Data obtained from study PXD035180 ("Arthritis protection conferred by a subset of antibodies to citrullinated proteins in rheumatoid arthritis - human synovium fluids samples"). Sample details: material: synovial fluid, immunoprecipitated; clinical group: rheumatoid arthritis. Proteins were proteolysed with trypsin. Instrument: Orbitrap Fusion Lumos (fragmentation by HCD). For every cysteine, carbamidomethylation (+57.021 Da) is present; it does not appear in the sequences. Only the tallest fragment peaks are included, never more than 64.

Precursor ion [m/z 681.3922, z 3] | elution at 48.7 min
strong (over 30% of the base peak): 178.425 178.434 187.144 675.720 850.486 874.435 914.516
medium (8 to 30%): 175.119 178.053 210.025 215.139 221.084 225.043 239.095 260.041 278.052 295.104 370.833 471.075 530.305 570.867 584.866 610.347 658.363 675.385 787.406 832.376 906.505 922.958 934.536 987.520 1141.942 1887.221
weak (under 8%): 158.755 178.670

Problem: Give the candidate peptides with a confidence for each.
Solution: TLQELKKLTISEQNIQR
Certainty: 0.99

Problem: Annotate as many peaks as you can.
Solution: 175.119 is y1; 530.305 is y4; 658.363 is y5; 787.406 is y6; 874.435 is y7; 987.520 is y8; 850.486 is y14(2+); 914.516 is y15(2+); 215.139 is b2; 584.866 is b10(2+); 934.536 is b16(2+); 187.144 is a2; 675.385 is p-H2O(3+); 675.720 is p-NH3(3+)

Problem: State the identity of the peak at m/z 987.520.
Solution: Peak at m/z 987.520, assigned y8: the last 8 residues (ISEQNIQR), charge 1+.

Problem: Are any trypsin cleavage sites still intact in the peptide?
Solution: 2 missed: after K6 and K7.

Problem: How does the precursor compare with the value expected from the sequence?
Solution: The mass error is +0.8 ppm, as the calculated m/z is 681.3917.